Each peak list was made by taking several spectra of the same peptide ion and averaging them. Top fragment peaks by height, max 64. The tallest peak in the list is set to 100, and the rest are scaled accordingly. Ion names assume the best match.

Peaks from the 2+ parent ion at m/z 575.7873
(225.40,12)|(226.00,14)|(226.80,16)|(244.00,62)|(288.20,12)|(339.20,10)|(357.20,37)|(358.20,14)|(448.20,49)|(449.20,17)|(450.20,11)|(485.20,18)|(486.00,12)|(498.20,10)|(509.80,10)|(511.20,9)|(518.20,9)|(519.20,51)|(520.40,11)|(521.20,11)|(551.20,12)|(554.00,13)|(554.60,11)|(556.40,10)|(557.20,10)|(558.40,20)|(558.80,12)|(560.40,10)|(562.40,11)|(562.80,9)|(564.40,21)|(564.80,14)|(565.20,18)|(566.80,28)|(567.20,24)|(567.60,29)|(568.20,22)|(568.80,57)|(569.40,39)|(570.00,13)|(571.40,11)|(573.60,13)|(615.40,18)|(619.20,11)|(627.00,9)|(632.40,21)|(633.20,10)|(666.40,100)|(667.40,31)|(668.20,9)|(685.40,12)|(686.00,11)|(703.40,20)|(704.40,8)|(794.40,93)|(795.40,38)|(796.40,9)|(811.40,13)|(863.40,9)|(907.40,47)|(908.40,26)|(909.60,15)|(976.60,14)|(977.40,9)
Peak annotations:
- 288.20: y2 +LR
- 448.20: y3 +C[Carbamidomethyl]
- 519.20: y4 +A
- 666.40: y5 +F
- 794.40: y6 +Q
- 907.40: y7 +I
- 244.00: b2 +DQ
- 357.20: b3 +I
- 485.20: b4 +Q
- 632.40: b5 +F
- 703.40: b6 +A
- 863.40: b7 +C[Carbamidomethyl]
- 976.60: b8 +L
- 226.00: b2-H2O
- 339.20: b3-H2O
- 685.40: b6-H2O
- 566.80: precursor-H2O^2
- 449.20: y3 isotope
- 667.40: y5 isotope
- 704.40: b6 isotope
- 795.40: y6 isotope
- 908.40: y7 isotope
- 977.40: b8 isotope
First choice: DQIQFAC[Carbamidomethyl]LR
Conf.: 99%
Formula: C49H79N15O15S
Monoisotopic mass: 1149.5601 Da
Residues whose order the peaks leave open: D1-Q2

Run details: The specimen is from Danio rerio. The experiment used CID for fragmentation. Fragment tolerance: 0.5 m/z.